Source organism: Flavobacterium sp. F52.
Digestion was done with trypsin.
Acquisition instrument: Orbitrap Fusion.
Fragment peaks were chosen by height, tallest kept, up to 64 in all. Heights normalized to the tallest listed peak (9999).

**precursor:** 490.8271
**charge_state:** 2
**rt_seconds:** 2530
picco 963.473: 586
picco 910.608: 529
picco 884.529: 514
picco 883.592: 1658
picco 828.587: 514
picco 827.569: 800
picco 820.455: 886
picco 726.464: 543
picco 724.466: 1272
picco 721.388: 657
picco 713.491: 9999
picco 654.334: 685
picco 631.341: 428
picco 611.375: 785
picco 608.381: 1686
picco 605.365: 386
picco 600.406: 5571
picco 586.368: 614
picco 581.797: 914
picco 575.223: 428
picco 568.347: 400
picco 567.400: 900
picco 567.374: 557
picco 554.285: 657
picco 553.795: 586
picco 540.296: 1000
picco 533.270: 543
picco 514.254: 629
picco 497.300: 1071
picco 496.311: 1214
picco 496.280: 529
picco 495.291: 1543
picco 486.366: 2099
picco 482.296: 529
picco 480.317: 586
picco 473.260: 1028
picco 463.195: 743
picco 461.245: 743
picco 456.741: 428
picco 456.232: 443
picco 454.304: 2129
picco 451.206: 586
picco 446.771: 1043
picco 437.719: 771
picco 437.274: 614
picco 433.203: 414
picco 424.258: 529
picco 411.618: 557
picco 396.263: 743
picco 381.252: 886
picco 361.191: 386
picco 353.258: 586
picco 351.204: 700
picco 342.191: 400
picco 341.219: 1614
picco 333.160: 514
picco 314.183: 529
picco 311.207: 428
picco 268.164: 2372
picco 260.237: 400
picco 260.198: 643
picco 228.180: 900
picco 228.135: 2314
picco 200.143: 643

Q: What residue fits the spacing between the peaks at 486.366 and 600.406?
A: Gap 114.040: asparagine (N), residue mass 114.043.

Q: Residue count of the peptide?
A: Length: 9 residues.

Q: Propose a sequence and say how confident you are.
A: (+26.02)-AGIINIILK - 90%

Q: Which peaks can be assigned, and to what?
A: 260.20: y2 +LK; 486.37: y4 +II; 600.41: y5 +N; 713.49: y6 +I; 883.59: y8 +GI; 268.16: b3 +(+26.02)-AGI; 381.25: b4 +I; 495.29: b5 +N; 608.38: b6 +I; 341.22: int(IIN); 454.30: int(IINI)

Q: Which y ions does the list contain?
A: y2, y4, y5, y6 and y8.

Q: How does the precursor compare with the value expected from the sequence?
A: Referenced to the computed m/z of 490.8288, the error is -3.4 ppm.